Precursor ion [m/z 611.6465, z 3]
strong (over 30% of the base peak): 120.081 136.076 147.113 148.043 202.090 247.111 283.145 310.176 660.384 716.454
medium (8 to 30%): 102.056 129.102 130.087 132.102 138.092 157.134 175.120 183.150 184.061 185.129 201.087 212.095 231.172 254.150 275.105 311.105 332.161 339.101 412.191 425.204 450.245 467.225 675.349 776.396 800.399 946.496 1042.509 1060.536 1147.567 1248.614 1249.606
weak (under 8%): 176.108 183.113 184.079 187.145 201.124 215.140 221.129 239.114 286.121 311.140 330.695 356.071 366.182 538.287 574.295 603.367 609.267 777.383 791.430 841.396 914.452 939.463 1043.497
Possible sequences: {"GGVRPGFEGGQMPLFQR": "likely"}
Neutral mass: 1831.918 Da
What each peak is: imm E (102.06) | imm F (120.08) | y1 (175.12) | y5++ (330.70) | y3 (450.25) | y5 (660.38) | y6 (791.43) | b8 (800.40) | b10 (914.45) | b11 (1042.51)

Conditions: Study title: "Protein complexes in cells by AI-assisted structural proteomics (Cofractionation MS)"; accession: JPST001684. Sample from Bacillus subtilis subsp. subtilis str. 168. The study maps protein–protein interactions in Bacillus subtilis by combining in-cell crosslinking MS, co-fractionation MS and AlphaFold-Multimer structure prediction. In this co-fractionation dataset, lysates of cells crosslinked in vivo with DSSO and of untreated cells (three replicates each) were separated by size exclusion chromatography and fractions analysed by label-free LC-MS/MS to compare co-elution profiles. The sample: strain: 168. The proteins underwent trypsin digestion. Instrument | Q Exactive.